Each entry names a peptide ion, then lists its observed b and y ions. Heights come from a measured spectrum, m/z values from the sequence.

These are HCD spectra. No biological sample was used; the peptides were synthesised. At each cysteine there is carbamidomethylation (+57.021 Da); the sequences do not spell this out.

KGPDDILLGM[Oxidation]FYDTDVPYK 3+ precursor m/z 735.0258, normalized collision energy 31
147.11 (241) [y1]
186.12 (24) [b2]
283.18 (25) [b3]
310.18 (113) [y2]
370.20 (30) [b7 2+]
398.20 (21) [b4]
407.23 (999) [y3]
426.74 (54) [b8 2+]
455.26 (150) [b9 2+]
500.73 (28) [y8 2+]
506.30 (165) [y4]
513.23 (34) [b5]
528.77 (75) [b10 2+]
602.31 (26) [b11 2+]
621.32 (57) [y5]
626.31 (189) [b6]
722.37 (182) [y6]
739.40 (430) [b7]
837.40 (423) [y7]
852.48 (228) [b8]
909.50 (378) [b9]
1000.46 (279) [y8]
1056.54 (173) [b10]
1147.53 (185) [y9]
1203.61 (68) [b11]

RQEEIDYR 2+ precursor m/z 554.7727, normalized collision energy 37
175.12 (122) [y1]
285.17 (13) [b2]
338.18 (999) [y2]
414.21 (31) [b3]
453.21 (8) [y3]
543.25 (74) [b4]
566.29 (15) [y4]
656.34 (41) [b5]
695.34 (18) [y5]
771.36 (529) [b6]
824.38 (18) [y6]
934.43 (11) [b7]
952.44 (37) [y7]

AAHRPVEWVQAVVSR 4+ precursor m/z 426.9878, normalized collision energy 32
143.08 (22) [b2]
175.12 (240) [y1]
181.11 (15) [y3 2+]
230.65 (28) [y4 2+]
262.15 (296) [y2]
280.14 (34) [b3]
316.50 (12) [b8 3+]
316.68 (30) [b6 2+]
361.22 (999) [y3]
381.21 (256) [b7 2+]
436.24 (90) [b4]
474.25 (668) [b8 2+]
523.78 (353) [b9 2+]
531.32 (536) [y5]
587.81 (183) [b10 2+]
623.33 (59) [b11 2+]
632.36 (42) [b6]
659.38 (72) [y6]
761.41 (476) [b7]
947.48 (330) [b8]
1046.55 (135) [b9]